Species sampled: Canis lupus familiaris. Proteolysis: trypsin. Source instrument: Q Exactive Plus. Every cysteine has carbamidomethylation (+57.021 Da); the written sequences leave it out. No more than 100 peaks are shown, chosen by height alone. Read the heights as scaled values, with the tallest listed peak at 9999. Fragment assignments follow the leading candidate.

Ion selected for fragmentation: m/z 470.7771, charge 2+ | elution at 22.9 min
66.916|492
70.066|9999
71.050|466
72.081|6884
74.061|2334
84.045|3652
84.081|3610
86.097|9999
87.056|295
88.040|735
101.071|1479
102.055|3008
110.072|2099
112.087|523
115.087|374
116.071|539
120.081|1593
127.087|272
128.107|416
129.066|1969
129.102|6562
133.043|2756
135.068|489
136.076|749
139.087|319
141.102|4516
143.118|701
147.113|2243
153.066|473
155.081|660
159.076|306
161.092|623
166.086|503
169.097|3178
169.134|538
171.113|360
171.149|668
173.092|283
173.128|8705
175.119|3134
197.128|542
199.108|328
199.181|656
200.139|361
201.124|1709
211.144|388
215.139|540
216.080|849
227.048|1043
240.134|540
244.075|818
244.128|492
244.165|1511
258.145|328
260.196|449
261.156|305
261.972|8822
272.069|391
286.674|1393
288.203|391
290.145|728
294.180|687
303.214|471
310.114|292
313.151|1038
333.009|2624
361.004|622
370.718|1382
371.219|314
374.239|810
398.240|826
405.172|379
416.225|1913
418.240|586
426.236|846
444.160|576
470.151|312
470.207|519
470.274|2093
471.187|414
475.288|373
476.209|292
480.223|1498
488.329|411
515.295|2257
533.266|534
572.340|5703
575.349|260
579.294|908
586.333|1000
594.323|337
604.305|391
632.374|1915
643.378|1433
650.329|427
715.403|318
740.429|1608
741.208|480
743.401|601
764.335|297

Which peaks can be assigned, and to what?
[(147.113, "y1"), (260.196, "y2"), (374.239, "y3"), (475.288, "y4"), (572.340, "y5"), (286.674, "y5++"), (643.378, "y6"), (740.429, "y7"), (370.718, "y7++"), (201.124, "b2"), (129.102, "y1-H2O"), (74.061, "a1"), (173.128, "a2"), (313.151, "internal PTN"), (426.236, "internal PTNL"), (594.323, "internal PAPTNL"), (70.066, "imm. P"), (72.081, "imm. V"), (84.081, "imm. K-NH3"), (86.097, "imm. L/I"), (87.056, "imm. N"), (371.219, "y7++ iso1")]

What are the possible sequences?
TVPAPTNLK
How sure: very high

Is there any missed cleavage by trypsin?
There are none.